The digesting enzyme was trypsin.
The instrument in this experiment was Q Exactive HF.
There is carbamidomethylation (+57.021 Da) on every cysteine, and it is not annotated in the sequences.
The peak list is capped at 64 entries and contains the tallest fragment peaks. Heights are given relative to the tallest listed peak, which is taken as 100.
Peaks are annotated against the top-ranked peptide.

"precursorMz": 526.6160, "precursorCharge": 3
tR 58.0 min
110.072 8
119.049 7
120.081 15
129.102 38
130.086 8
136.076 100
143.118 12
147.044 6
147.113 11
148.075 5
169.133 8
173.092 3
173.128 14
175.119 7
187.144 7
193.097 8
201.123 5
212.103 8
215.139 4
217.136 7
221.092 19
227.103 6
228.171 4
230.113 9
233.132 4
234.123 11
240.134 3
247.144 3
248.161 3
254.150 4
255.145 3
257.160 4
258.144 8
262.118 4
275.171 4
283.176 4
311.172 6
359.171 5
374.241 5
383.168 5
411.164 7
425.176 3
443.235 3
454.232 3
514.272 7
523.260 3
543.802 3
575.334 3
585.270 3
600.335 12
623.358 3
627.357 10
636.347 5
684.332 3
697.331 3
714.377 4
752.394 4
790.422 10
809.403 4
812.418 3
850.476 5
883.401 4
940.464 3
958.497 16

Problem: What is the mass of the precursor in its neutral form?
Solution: (m/z − 1.00728) × 3 = 1576.826 Da.

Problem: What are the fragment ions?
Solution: y1 +K 147.113; y2 +Q 275.171; y3 +V 374.241; y5 +PE 600.335; y6 +N 714.377; y8 +PF 958.497; y9++ +K 543.802; b2 +YG 221.092; y1-H2O 129.102; y1-NH3 130.086; y2-H2O 257.160; y2-NH3 258.144; a2 193.097; internal AT 173.092; internal TV-CO 173.128; internal TV 201.123; internal NP 212.103; internal PE 227.103; internal VK 228.171; internal GAT 230.113; internal FN-CO 234.123; internal FN 262.118; internal PFN 359.171; internal PEVQ 454.232; internal PFNPE 585.270; internal PFNPEV 684.332; immonium F 120.081; immonium Y 136.076

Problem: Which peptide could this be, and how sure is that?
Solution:
1) YGATVKPFNPEVQK (confidence 99%)